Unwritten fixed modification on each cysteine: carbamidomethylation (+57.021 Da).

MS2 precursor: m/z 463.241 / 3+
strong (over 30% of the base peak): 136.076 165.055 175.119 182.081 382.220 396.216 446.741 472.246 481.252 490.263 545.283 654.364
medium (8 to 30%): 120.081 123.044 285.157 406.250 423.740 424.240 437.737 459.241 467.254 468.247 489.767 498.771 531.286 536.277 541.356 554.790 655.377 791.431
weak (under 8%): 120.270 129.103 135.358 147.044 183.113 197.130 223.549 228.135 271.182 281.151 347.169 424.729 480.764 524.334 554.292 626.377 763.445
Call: IRVNGGGHTSQVY
ID confidence: 99%
Modified residues: none
Theoretical neutral mass: 1386.7004 Da
Explained intensity: 49%
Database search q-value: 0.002
Precursor neutral mass: 1386.701 Da
Specificity: one end was not made by the enzyme
Residues the ladder does not order: I1-G7
Interpreted peaks: {"immonium Y": 136.076, "y1": 182.081, "internal QV": 228.135, "y2": 281.151, "b8(2+)": 396.216, "b9-18(2+)": 437.737, "b9(2+)": 446.741, "b10-18(2+)": 481.252, "b10(2+)": 490.263, "b11-18(2+)": 545.283, "b11(2+)": 554.292, "a7": 626.377, "b7": 654.364, "b8": 791.431}

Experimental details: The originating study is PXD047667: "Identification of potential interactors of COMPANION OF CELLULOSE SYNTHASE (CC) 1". Organism: Arabidopsis thaliana. Experimental condition: material: seedlings; time: 10 days growth; medium: liquid half-strength Murashige and Skoog with 1% sucrose; extract: microsomal fraction, anti-GFP immunoprecipitation. The proteins underwent trypsin digestion. MS instrument: Q Exactive HF | fragmentation: HCD.